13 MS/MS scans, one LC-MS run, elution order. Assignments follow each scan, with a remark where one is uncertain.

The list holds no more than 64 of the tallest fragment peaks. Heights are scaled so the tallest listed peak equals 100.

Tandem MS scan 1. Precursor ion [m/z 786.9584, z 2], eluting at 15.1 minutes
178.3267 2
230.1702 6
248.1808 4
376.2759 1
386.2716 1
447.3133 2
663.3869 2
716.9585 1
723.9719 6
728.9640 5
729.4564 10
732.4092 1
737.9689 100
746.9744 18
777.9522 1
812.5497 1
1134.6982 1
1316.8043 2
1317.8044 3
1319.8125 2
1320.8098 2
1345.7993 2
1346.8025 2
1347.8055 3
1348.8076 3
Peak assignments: 376.2759 (y1 +K[+229.1629]), 447.3133 (y2 +A), 663.3869 (y4 +SE), 386.2716 (b1 +[+229.1629]-R), 732.4092 (y5-H3PO4), 812.5497 (b3-H3PO4), 737.9689 (p-H3PO4 2+), 777.9522 (p-H2O 2+), 230.1702 (tag ion)
Putative peptide: [+229.1629]-RK[+229.1629]S[+79.9663]SEAK[+229.1629] - secure
Chemical formula: C56[13C]12H121N15[15N]3O21P
Precursor mass error: +1.1 ppm
Matched intensity: 64%
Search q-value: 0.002
Residues the ladder does not order: K2-S3, S4-E5

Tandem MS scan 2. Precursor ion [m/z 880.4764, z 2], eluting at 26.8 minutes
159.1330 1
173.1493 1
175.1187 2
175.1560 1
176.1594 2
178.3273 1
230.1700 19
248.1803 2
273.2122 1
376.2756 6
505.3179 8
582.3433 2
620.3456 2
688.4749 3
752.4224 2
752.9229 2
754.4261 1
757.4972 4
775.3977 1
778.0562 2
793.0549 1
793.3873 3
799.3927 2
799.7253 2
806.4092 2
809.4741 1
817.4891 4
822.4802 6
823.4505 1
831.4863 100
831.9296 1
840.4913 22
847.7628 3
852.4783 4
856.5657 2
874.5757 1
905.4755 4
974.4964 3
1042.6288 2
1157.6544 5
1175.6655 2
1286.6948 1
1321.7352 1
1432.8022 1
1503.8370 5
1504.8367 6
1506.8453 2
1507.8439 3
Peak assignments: 376.2756 (y1 +K[+229.1629]), 505.3179 (y2 +E), 620.3456 (y3 +D), 806.4092 (y5 +GE), 905.4755 (y6 +V), 688.4749 (b2 +[+229.1629]-TK[+229.1629]), 974.4964 (y7-H3PO4), 757.4972 (b3-H3PO4), 856.5657 (b4-H3PO4), 1042.6288 (b6-H3PO4), 1157.6544 (b7-H3PO4), 1286.6948 (b8-H3PO4), 831.4863 (p-H3PO4 2+), 230.1700 (tag ion)
Putative peptide: [+229.1629]-TK[+229.1629]S[+79.9663]VGEDEK[+229.1629] - secure
Chemical formula: C64[13C]12H130N14[15N]3O27P
Precursor mass error: +0.5 ppm
Matched intensity: 62%
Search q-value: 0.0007
Residues the ladder does not order: T1-K2, G5-E6

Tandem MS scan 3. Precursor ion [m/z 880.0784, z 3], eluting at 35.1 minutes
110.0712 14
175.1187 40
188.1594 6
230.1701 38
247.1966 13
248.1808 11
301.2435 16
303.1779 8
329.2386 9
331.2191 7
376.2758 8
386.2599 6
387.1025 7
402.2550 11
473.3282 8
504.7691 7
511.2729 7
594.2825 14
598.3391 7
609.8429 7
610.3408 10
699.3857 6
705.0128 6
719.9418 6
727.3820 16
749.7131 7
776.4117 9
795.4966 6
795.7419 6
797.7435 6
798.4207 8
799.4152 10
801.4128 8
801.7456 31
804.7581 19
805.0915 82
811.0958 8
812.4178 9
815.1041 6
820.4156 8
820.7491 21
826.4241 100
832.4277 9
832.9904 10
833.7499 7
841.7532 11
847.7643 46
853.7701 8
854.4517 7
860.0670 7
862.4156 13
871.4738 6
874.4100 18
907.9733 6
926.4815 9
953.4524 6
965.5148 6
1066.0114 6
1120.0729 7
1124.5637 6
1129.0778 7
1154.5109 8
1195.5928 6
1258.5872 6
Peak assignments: 175.1187 (y1 +R), 331.2191 (y2 +R), 329.2386 (b1 +[+229.1629]-V), 386.2599 (b2 +G), 862.4156 (b6), 1154.5109 (b18 2+), 871.4738 (y7-H3PO4), 504.7691 (y8-H3PO4 2+), 609.8429 (y10-H3PO4 2+), 598.3391 (b4-CH4SO), 727.3820 (b5-CH4SO), 798.4207 (b6-CH4SO), 926.4815 (b7-CH4SO), 1258.5872 (b10-CH4SO), 301.2435 (a1), 874.4100 (p-NH3 3+), 110.0712 (H immonium), 230.1701 (tag ion), 610.3408 (y10-H3PO4 2+ M+1)
Putative peptide: [+229.1629]-VGM[+15.9949]EEAQNM[+15.9949]APLHITES[+79.9663]QRR - uncertain; alternatively [+229.1629]-VGM[+15.9949]EEAQNM[+15.9949]APLHIT[+79.9663]ESQRR - outside chance

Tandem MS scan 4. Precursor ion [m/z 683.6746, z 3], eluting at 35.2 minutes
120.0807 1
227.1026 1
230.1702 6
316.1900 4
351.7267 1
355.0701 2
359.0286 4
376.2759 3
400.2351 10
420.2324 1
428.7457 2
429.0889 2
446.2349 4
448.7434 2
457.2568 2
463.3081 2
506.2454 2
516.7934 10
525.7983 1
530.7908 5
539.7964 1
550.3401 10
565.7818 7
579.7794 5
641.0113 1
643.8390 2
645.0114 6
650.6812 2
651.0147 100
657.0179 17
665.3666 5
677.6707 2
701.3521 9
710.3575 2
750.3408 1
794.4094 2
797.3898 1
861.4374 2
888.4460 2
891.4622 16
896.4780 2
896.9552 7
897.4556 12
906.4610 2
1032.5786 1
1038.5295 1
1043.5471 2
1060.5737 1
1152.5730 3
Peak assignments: 376.2759 (y1 +K[+229.1629]), 463.3081 (y2 +S), 550.3401 (y3 +S), 665.3666 (y4 +D), 794.4094 (y5 +E), 891.4622 (y6 +P), 446.2349 (y6 2+), 1038.5295 (y7 +F), 1152.5730 (y9 +GG), 316.1900 (b4 2+), 506.2454 (b8 2+), 579.7794 (b9 2+ +F), 750.3408 (b12 2+ +PED), 457.2568 (b3-H2O), 400.2351 (b6-H3PO4 2+), 428.7457 (b7-H3PO4 2+), 1060.5737 (b9-H3PO4), 530.7908 (b9-H3PO4 2+), 643.8390 (b11-H3PO4 2+), 701.3521 (b12-H3PO4 2+), 651.0147 (p-H3PO4 3+), 677.6707 (p-H2O 3+), 227.1026 (int. PE), 120.0807 (F immonium), 230.1702 (tag ion)
Putative peptide: [+229.1629]-ASSRVS[+79.9663]GGFPEDSSK[+229.1629] - probable
Chemical formula: C78[13C]8H140N21[15N]2O32P
Precursor mass error: +1.9 ppm
Matched intensity: 69%
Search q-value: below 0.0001
Residues the ladder does not order: A1-R4, V5-S6

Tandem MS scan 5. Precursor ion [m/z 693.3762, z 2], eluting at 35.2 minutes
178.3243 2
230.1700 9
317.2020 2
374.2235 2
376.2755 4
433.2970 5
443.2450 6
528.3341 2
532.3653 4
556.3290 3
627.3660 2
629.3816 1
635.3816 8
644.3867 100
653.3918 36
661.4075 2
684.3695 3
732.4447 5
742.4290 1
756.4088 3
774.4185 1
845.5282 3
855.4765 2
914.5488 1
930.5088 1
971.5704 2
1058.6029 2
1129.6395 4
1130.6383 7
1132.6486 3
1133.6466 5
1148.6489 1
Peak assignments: 376.2755 (y1 +K[+229.1629]), 433.2970 (y2 +G), 532.3653 (y3 +V), 661.4075 (y4 +E), 732.4447 (y5 +A), 845.5282 (y6 +I), 317.2020 (b1 +[+229.1629]-S), 374.2235 (b2 +G), 914.5488 (y7-H3PO4), 971.5704 (y8-H3PO4), 443.2450 (b3-H3PO4), 556.3290 (b4-H3PO4), 627.3660 (b5-H3PO4), 756.4088 (b6-H3PO4), 855.4765 (b7-H3PO4), 644.3867 (p-H3PO4 2+), 684.3695 (p-H2O 2+), 230.1700 (tag ion)
Putative peptide: [+229.1629]-SGS[+79.9663]IAEVGK[+229.1629] - secure
Chemical formula: C51[13C]8H103N12[15N]2O21P
Precursor mass error: +0.7 ppm
Matched intensity: 68%
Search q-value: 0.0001
Residues the ladder does not order: none

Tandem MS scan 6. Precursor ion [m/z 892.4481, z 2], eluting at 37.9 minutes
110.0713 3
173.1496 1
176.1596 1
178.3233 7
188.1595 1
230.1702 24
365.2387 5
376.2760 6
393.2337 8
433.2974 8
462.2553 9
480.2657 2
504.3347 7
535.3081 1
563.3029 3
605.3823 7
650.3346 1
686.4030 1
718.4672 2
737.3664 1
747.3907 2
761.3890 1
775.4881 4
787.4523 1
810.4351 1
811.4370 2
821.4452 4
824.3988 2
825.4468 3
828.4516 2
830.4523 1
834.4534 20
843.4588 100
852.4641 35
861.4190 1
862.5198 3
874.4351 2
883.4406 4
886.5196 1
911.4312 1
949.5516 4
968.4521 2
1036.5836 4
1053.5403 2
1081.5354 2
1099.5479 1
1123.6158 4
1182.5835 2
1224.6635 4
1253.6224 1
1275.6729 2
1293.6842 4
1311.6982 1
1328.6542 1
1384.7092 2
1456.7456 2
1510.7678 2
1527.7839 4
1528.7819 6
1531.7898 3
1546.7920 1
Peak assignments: 376.2760 (y1 +K[+229.1629]), 433.2974 (y2 +G), 504.3347 (y3 +A), 605.3823 (y4 +T), 718.4672 (y5 +L), 775.4881 (y6 +G), 862.5198 (y7 +S), 949.5516 (y8 +S), 1036.5836 (y9 +S), 1123.6158 (y10 +S), 1224.6635 (y11 +T), 393.2337 (b1 +[+229.1629]-Y), 1293.6842 (y12-H3PO4), 462.2553 (b2-H3PO4), 563.3029 (b3-H3PO4), 650.3346 (b4-H3PO4), 737.3664 (b5-H3PO4), 824.3988 (b6-H3PO4), 911.4312 (b7-H3PO4), 968.4521 (b8-H3PO4), 1081.5354 (b9-H3PO4), 1182.5835 (b10-H3PO4), 1253.6224 (b11-H3PO4), 365.2387 (a1), 843.4588 (p-H3PO4 2+), 883.4406 (p-H2O 2+), 230.1702 (tag ion)
Putative peptide: [+229.1629]-YS[+79.9663]TSSSSGLTAGK[+229.1629] - favoured; alternatively [+229.1629]-YST[+79.9663]SSSSGLTAGK[+229.1629] - outside chance

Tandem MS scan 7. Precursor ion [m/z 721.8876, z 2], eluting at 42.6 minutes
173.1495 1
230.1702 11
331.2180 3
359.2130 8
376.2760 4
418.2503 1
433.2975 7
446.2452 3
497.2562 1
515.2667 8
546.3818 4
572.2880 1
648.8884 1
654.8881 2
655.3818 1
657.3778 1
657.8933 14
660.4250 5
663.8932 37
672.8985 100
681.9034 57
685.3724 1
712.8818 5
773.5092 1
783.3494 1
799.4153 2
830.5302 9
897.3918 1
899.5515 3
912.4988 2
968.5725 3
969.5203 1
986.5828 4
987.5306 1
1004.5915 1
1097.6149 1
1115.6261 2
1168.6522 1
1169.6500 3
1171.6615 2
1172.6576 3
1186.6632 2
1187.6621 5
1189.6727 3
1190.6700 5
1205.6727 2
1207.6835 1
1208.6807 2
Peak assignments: 376.2760 (y1 +K[+229.1629]), 433.2975 (y2 +G), 546.3818 (y3 +L), 660.4250 (y4 +N), 773.5092 (y5 +L), 830.5302 (y6 +G), 359.2130 (b1 +[+229.1629]-E), 446.2452 (b2 +S), 783.3494 (b5 +S[+79.9663]GL), 897.3918 (b6 +N), 899.5515 (y7-H3PO4), 986.5828 (y8-H3PO4), 515.2667 (b3-H3PO4), 572.2880 (b4-H3PO4), 685.3724 (b5-H3PO4), 799.4153 (b6-H3PO4), 912.4988 (b7-H3PO4), 969.5203 (b8-H3PO4), 331.2180 (a1), 418.2503 (a2), 672.8985 (p-H3PO4 2+), 712.8818 (p-H2O 2+), 230.1702 (tag ion)
Putative peptide: [+229.1629]-ESS[+79.9663]GLNLGK[+229.1629] - secure
Chemical formula: C53[13C]8H106N13[15N]2O22P
Precursor mass error: +1.6 ppm
Matched intensity: 55%
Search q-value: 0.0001
Residues the ladder does not order: none

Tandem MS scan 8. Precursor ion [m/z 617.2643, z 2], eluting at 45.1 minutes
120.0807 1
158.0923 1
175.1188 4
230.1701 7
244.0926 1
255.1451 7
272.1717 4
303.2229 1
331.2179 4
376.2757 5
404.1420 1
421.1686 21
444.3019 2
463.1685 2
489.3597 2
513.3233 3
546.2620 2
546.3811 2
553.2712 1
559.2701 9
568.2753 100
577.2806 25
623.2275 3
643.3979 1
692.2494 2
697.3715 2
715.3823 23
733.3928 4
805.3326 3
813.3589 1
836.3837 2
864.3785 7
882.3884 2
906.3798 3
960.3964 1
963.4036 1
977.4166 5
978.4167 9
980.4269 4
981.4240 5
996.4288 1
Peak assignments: 175.1188 (y1 +R), 272.1717 (y2 +P), 421.1686 (y3 +C[+45.9877]), 623.2275 (y5 +SD), 331.2179 (b1 +[+229.1629]-T), 444.3019 (b2 +L), 813.3589 (b5 +S[+79.9663]SD), 158.0923 (y1-NH3), 255.1451 (y2-NH3), 404.1420 (y3-NH3), 692.2494 (y6-H3PO4), 805.3326 (y7-H3PO4), 513.3233 (b3-H3PO4), 715.3823 (b5-H3PO4), 864.3785 (b6-H3PO4), 303.2229 (a1), 568.2753 (p-H3PO4 2+), 230.1701 (tag ion)
Putative peptide: [+229.1629]-TLS[+79.9663]SDC[+45.9877]PR - secure
Chemical formula: C43[13C]4H82N12[15N]O19PS2
Precursor mass error: +0.6 ppm
Matched intensity: 69%
Residues the ladder does not order: S4-D5

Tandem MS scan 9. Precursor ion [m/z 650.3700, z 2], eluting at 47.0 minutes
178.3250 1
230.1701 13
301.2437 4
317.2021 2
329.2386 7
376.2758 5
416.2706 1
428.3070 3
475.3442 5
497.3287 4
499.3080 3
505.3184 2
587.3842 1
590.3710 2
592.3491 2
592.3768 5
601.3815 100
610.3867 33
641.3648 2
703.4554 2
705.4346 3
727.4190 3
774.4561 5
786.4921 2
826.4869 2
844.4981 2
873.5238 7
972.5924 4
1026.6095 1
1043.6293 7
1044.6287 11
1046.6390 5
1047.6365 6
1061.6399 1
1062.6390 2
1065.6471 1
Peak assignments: 376.2758 (y1 +K[+229.1629]), 505.3184 (y2 +E), 592.3491 (y3 +S), 705.4346 (y4 +L), 329.2386 (b1 +[+229.1629]-V), 428.3070 (b2 +V), 774.4561 (y5-H3PO4), 873.5238 (y6-H3PO4), 497.3287 (b3-H3PO4), 826.4869 (b6-H3PO4), 301.2437 (a1), 601.3815 (p-H3PO4 2+), 641.3648 (p-H2O 2+), 230.1701 (tag ion)
Putative peptide: [+229.1629]-VVS[+79.9663]LSEK[+229.1629] - secure
Chemical formula: C49[13C]8H101N10[15N]2O19P
Precursor mass error: +0.1 ppm
Matched intensity: 61%
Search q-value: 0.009
Residues the ladder does not order: none

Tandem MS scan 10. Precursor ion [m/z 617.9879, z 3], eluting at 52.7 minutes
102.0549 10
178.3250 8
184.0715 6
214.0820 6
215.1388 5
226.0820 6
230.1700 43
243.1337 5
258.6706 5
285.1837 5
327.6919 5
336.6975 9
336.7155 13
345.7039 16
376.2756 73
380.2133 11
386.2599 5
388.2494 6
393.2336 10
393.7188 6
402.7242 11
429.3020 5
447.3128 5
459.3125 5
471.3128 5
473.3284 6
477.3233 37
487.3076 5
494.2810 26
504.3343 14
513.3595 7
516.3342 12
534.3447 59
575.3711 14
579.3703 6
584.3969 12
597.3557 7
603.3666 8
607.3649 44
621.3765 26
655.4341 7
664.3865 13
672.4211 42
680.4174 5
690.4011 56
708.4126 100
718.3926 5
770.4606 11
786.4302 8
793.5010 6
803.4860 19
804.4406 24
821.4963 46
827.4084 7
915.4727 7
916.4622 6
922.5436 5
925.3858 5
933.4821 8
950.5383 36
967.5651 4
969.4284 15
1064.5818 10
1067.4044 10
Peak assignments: 376.2756 (y1 +K[+229.1629]), 477.3233 (y2 +T), 534.3447 (y3 +G), 621.3765 (y4 +S), 393.2336 (b1 +[+229.1629]-Y), 494.2810 (b2 +T), 607.3649 (b3 +L), 708.4126 (b4 +T), 821.4963 (b5 +L), 950.5383 (b6 +E), 1064.5818 (b7 +N), 459.3125 (y2-H2O), 516.3342 (y3-H2O), 258.6706 (y3-H2O 2+), 603.3666 (y4-H2O), 345.7039 (y5-H3PO4 2+), 804.4406 (y6-H3PO4), 402.7242 (y6-H3PO4 2+), 933.4821 (y7-H3PO4), 690.4011 (b4-H2O), 803.4860 (b5-H2O), 579.3703 (a3), 680.4174 (a4), 793.5010 (a5), 922.5436 (a6), 215.1388 (int. TL), 243.1337 (int. LE), 102.0549 (E immonium), 230.1700 (tag ion)
Putative peptide: [+229.1629]-YTLTLENS[+79.9663]SGTK[+229.1629] - probable; alternatively [+229.1629]-YTLTLENSS[+79.9663]GTK[+229.1629] - outside chance
Chemical formula: C72[13C]8H133N16[15N]2O29P
Precursor mass error: -0.7 ppm
Matched intensity: 70%
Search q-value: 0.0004
Residues the ladder does not order: none

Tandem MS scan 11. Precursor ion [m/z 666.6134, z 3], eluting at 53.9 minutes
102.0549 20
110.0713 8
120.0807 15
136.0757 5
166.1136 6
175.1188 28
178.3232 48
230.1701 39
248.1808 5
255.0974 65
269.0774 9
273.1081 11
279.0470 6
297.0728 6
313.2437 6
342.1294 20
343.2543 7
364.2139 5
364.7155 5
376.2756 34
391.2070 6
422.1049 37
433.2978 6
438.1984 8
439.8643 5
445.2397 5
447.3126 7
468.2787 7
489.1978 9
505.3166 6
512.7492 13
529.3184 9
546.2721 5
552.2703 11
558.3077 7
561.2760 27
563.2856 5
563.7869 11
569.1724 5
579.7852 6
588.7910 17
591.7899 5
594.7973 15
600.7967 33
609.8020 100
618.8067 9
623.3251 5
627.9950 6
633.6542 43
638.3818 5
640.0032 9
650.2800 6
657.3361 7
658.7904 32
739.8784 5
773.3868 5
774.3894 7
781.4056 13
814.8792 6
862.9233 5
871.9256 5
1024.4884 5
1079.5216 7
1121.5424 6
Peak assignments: 175.1188 (y1 +R), 166.1136 (y2 2+ +R), 468.2787 (y3 +H), 781.4056 (y6 +PSE), 391.2070 (y6 2+), 658.7904 (y11 2+), 273.1081 (b2 +[+42.0106]-TE), 422.1049 (b3 +C[+45.9877]), 569.1724 (b4 +F), 1024.4884 (y9-H3PO4), 512.7492 (y9-H3PO4 2+), 1121.5424 (y10-H3PO4), 561.2760 (y10-H3PO4 2+), 609.8020 (y11-H3PO4 2+), 650.2800 (y11-NH3 2+), 739.8784 (y13-H3PO4 2+), 255.0974 (b2-H2O), 269.0774 (int. C[+45.9877]F-CO), 279.0470 (int. EC[+45.9877]), 297.0728 (int. C[+45.9877]F), 102.0549 (E immonium), 110.0713 (H immonium), 120.0807 (F immonium)
Putative peptide: [+42.0106]-TEC[+45.9877]FLPPSSS[+79.9663]PSEHRR - uncertain; alternatively [+42.0106]-TEC[+45.9877]FLPPS[+79.9663]SSPSEHRR - outside chance; alternatively [+42.0106]-TEC[+45.9877]FLPPSS[+79.9663]SPSEHRR - outside chance

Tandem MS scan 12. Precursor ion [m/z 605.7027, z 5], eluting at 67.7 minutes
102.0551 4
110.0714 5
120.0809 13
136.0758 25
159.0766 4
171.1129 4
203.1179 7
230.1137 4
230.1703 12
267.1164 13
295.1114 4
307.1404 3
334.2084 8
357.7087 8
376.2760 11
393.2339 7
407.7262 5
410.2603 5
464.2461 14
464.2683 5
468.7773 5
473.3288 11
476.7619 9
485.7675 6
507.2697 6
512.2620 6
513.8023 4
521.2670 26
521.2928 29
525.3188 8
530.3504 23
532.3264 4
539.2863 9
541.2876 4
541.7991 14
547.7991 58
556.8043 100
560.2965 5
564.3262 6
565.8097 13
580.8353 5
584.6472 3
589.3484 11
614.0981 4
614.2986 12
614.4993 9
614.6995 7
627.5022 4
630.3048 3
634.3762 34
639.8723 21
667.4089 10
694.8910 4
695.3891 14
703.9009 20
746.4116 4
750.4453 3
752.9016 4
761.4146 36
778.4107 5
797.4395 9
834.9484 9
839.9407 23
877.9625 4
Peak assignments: 376.2760 (y1 +K[+229.1629]), 473.3288 (y2 +P), 530.3504 (y3 +G), 667.4089 (y4 +H), 334.2084 (y4 2+), 407.7262 (y5 2+ +M[+15.9949]), 464.2683 (y6 2+ +L), 513.8023 (y7 2+ +V), 564.3262 (y8 2+ +T), 393.2339 (b1 +[+229.1629]-Y), 521.2928 (b2 +Q), 634.3762 (b3 +L), 797.4395 (b4 +Y), 750.4453 (y5-CH4SO), 532.3264 (y8-CH4SO 2+), 102.0551 (E immonium), 110.0714 (H immonium), 120.0809 (F immonium), 136.0758 (Y immonium), 230.1703 (tag ion)
Putative peptide: [+229.1629]-YQLYT[+79.9663]GAEPTTSEFTVLM[+15.9949]HGPK[+229.1629] - outside chance; alternatively [+229.1629]-YQLYTGAEPTTS[+79.9663]EFTVLM[+15.9949]HGPK[+229.1629] - outside chance; alternatively [+229.1629]-YQLYTGAEPT[+79.9663]TSEFTVLM[+15.9949]HGPK[+229.1629] - outside chance; alternatively [+229.1629]-YQLYTGAEPTT[+79.9663]SEFTVLM[+15.9949]HGPK[+229.1629] - outside chance

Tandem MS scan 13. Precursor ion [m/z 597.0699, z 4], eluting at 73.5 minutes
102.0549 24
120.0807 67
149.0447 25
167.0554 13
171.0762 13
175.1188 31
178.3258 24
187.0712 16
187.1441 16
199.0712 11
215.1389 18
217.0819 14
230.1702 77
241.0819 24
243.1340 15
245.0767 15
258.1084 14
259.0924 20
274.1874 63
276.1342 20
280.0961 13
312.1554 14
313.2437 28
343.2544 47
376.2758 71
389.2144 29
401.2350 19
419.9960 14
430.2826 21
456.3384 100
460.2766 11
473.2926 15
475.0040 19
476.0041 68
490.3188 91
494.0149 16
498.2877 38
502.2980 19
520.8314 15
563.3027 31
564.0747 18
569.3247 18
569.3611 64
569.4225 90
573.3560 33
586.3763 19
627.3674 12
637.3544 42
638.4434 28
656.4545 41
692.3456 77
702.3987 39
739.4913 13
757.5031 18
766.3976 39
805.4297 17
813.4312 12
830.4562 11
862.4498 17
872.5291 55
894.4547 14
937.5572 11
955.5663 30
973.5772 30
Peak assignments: 376.2758 (y1 +K[+229.1629]), 490.3188 (y2 +N), 637.3544 (y3 +M[+15.9949]), 766.3976 (y4 +E), 894.4547 (y5 +Q), 343.2544 (b1 +[+229.1629]-L), 456.3384 (b2 +I), 569.4225 (b3 +L), 656.4545 (b4 +S), 757.5031 (b5 +T), 872.5291 (b6 +D), 973.5772 (b7 +T), 473.2926 (y2-NH3), 573.3560 (y3-CH4SO), 702.3987 (y4-CH4SO), 830.4562 (y5-CH4SO), 638.4434 (b4-H2O), 739.4913 (b5-H2O), 955.5663 (b7-H2O), 187.1441 (int. TL-CO), 199.0712 (int. TD-H2O), 215.1389 (int. TL), 217.0819 (int. TD), 241.0819 (int. EE-H2O), 243.1340 (int. LE), 258.1084 (int. QE), 259.0924 (int. EE), 276.1342 (int. FQ), 102.0549 (E immonium), 120.0807 (F immonium), 230.1702 (tag ion)
Putative peptide: [+229.1629]-LILSTDTLEEFQEM[+15.9949]NK[+229.1629] - secure
Chemical formula: C99[13C]8H175N21[15N]2O35S
Precursor mass error: -1.9 ppm
Matched intensity: 58%
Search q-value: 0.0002
Residues the ladder does not order: L8-F11

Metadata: The sample was sourced from Mus musculus. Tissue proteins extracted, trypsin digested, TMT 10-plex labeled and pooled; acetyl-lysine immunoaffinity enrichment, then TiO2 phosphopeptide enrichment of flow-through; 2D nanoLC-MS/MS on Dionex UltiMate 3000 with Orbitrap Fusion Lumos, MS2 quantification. Sample conditions: strain: C57BL/6J; material: quadriceps muscle; extract: TiO2 phosphopeptide enrichment (acetyl-lysine flow-through); sex: male; mixed groups: young, aged, aged + Corylin, pooled reference. Protein cleavage by trypsin. Run on Orbitrap Fusion Lumos.